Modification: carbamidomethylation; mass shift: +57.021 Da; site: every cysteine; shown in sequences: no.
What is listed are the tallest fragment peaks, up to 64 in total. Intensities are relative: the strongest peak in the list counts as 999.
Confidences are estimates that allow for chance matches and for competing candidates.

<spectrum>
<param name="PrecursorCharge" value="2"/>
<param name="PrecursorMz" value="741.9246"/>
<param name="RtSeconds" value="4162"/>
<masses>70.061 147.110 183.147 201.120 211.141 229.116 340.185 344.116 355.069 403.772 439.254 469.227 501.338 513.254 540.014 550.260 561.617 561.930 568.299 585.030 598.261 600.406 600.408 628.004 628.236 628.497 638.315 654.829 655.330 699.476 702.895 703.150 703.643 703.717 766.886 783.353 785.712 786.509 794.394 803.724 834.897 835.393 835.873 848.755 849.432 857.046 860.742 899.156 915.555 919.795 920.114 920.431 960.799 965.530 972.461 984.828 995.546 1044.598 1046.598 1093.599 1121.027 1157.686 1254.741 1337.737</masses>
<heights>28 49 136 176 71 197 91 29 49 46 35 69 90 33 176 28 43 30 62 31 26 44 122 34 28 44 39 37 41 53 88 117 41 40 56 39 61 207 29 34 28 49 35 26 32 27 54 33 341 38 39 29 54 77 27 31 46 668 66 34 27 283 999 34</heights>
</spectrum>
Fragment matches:
y4+	501.34
y5+	600.41
y6+	699.48
y7+	786.51
y8+	915.56
y9+	1044.60
y10+	1157.69
y11+	1254.74
b2+	229.12
b4+	439.25
b5+	568.30
a2+	201.12
internal EPL	340.19
internal EPLE	469.23
internal PLEESV	655.33
Match: VEPLEESVVQLIK (99%)
Modified residues: none
Calculated monoisotopic mass: 1481.8341 Da
Error: +0.4 ppm
Explained intensity: 60%
Backbone bonds with an ion: 8 of 12
From protein: Elongation factor 2 (fusA, A0A1N5VJN9)
Residues: 492-504
Organism: Cuniculiplasma divulgatum
Neutral mass: 1481.835 Da

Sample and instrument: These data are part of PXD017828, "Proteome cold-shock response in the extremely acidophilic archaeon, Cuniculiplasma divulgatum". This one is from Cuniculiplasma divulgatum. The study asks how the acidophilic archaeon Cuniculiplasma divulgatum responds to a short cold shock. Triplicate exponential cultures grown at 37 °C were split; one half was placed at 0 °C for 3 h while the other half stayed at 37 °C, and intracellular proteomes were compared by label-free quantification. Conditions of this sample: strain: S5 (JCM 30642T); material: cells; medium: modified DSMZ medium 88. The protein sample was treated with trypsin for digestion.